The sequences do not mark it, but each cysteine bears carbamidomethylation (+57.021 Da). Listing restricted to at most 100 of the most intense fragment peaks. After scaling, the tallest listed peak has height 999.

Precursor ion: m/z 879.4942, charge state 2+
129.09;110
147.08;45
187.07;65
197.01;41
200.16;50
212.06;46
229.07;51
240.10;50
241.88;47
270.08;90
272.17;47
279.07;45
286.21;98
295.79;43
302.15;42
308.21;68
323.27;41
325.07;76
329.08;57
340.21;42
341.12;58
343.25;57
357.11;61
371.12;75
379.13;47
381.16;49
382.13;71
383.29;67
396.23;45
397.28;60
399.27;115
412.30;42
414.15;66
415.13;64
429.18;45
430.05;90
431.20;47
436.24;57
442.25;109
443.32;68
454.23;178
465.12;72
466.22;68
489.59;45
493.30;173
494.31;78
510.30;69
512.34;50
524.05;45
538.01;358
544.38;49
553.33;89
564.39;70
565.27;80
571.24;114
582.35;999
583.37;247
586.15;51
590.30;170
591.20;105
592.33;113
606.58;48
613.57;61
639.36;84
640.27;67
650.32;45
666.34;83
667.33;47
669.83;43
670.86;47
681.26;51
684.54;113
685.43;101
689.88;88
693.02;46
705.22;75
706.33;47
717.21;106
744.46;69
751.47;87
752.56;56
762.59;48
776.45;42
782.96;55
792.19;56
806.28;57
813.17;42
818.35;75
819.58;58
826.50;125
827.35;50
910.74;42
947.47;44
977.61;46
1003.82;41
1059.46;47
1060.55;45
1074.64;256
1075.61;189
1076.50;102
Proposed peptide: GDLGVELPPQAVPPLQK, probability 99%
Formula: C80H132N20O24
Theoretical neutral mass: 1756.9723 Da
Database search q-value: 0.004
Annotated peaks: y5 = 582.35; y10²⁺ = 538.01; y10 = 1074.64; y5 M+1 = 583.37; y10 M+1 = 1075.61; b6 = 571.24; b7 = 684.54; y1-H2O = 129.09; b5 = 442.25; b3 = 286.21; b6-H2O = 553.33; b7-H2O = 666.34; y5-NH3 = 565.27; b4-H2O = 325.07; y5-H2O = 564.39; a5 = 414.15; b4 = 343.25; b11-H2O = 1059.46; b7-H2O M+1 = 667.33; y9 = 977.61; y1 = 147.08

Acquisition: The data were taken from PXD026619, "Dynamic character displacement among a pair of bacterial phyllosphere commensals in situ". Organisms in this study: Rhizobium sp. Leaf68 and Sphingomonas sp. Leaf257. Two leaf commensal bacteria, Sphingomonas Leaf257 and Rhizobium Leaf68, were recovered from Arabidopsis phyllosphere after mono- or co-colonization and their proteomes compared. Growth on agar served as a reference to in planta conditions. The aim was to test whether co-occurrence shifts proteome allocation. Digestion enzyme: trypsin. Instrument: Orbitrap Fusion; fragmentation: HCD. Fragments were measured at unit resolution, so match them within 0.5 m/z.